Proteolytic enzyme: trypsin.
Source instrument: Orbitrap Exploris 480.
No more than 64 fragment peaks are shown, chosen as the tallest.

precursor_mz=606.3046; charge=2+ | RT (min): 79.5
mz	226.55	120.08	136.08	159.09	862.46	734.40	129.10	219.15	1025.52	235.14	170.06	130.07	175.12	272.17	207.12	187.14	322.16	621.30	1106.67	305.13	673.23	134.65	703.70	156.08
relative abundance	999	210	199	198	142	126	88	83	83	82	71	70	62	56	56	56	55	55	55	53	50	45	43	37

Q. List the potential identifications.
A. WYQLYWPR - confident, 99%

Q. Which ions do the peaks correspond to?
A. [(136.08, "Imm-Y"), (159.09, "Imm-W"), (175.12, "y1"), (272.17, "y2"), (322.16, "a2"), (621.30, "y4"), (734.40, "y5"), (862.46, "y6"), (1025.52, "y7")]